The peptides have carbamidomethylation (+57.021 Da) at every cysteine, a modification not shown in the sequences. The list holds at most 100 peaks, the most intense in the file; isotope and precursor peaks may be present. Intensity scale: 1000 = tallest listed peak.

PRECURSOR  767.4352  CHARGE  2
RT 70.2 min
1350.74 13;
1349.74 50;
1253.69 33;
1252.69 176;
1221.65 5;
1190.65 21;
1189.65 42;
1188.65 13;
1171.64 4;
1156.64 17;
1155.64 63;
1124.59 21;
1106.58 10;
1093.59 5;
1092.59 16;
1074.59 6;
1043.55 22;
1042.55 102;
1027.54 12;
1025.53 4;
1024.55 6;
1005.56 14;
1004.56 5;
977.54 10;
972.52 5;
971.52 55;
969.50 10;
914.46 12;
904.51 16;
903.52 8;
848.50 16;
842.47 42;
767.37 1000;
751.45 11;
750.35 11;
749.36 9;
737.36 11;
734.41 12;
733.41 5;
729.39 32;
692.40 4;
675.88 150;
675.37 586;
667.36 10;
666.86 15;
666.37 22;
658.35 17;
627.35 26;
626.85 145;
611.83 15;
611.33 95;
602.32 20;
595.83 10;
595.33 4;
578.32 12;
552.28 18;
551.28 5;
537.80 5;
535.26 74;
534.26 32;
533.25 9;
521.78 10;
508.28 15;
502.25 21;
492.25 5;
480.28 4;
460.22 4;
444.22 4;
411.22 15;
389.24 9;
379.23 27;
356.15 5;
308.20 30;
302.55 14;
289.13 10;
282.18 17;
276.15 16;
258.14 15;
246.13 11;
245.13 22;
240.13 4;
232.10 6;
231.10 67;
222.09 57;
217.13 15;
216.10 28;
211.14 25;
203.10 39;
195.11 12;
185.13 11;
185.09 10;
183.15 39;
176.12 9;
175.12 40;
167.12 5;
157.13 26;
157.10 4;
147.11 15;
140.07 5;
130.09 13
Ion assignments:
ion	m/z
y(1)	147.11
y(2)	276.15
y(4)	502.25
y(5)	658.35
y(6)	729.39
y(7)	842.47
y(8)	971.52
y(9)	1042.55
y(9)^2	521.78
y(10)	1155.64
y(10)^2	578.32
y(11)	1252.69
y(11)^2	626.85
y(12)	1349.74
y(12)^2	675.37
b(2)	185.13
b(3)	282.18
b(4)	379.23
b(7)	692.40
y(1)-NH3	130.09
y(2)-H2O	258.14
y(9)-H2O	1024.55
y(9)-NH3	1025.53
y(12)-H2O^2	666.37
y(12)-NH3^2	666.86
b(2)-H2O	167.12
a(2)	157.13
internal-LP-CO	183.15
internal-PP	195.11
internal-LP	211.14
internal-LPP	308.20
internal-PEE	356.15
internal-PLAE	411.22
internal-PPLAE	508.28
y(11)^2+i	627.35
y(12)-NH3^2+i	667.36
y(12)^2+i	675.88
y(8)+i	972.52
y(9)+i	1043.55
y(10)+i	1156.64
y(11)+i	1253.69
y(12)+i	1350.74
Candidate sequences:
1. ALPPLAEIARPEEK - secure
PTMs: none
Share of listed intensity explained: 50%
Backbone bonds with an ion: 11 of 13
Measured neutral mass: 1532.856 Da
Stretches of unproven order: A1-L2, P11-E12

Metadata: Species: Cajanus cajan. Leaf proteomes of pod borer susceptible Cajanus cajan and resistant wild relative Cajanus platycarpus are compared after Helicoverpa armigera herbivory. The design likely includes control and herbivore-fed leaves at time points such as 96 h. Sample details: material: leaf. The enzyme used for digestion was trypsin. Tandem mass spectra were obtained on Q Exactive HF.